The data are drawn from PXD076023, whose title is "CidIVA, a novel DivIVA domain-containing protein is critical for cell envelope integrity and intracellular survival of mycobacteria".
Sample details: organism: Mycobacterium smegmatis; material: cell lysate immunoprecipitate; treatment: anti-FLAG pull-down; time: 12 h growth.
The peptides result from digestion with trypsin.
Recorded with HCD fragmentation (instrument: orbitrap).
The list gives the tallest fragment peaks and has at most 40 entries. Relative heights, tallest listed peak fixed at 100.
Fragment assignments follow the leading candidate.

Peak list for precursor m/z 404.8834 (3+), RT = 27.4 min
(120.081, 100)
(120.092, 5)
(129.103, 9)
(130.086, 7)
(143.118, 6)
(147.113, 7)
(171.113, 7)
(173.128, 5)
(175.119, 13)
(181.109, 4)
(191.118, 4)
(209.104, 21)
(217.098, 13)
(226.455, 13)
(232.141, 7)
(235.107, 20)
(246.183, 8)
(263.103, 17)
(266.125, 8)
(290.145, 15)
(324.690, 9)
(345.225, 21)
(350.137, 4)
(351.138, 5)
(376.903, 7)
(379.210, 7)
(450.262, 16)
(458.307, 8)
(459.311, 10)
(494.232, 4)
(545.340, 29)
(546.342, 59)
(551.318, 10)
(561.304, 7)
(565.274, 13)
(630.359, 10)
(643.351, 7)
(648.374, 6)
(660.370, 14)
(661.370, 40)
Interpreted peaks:
120.08 → Imm-F
129.10 → y1-H2O
130.09 → y1-NH3
147.11 → y1
181.11 → a2
209.10 → b2
246.18 → y2
266.13 → b3
324.69 → y6++
379.21 → b4
551.32 → y5
565.27 → b6
630.36 → y6-H2O
648.37 → y6
Candidate peptides:
  AHGLADPTGFVK (99%)
Modifications: none; Elemental formula: C55H85N15O16; Monoisotopic mass: 1211.6299 Da; Precursor mass error: -1.2 ppm; Explained intensity: 38%; Bonds covered: 7 of 11; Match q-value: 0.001; Observed mass: 1211.628 Da; Residues whose order the peaks leave open: A1-H2, A5-D6, T8-F10
Likely interfering peptide: FDSILGR (2+), giving y1 175.12, y2 232.14, b2 263.10, y3 345.23, b3 350.14, y4 458.31, y5 545.34, y6 660.37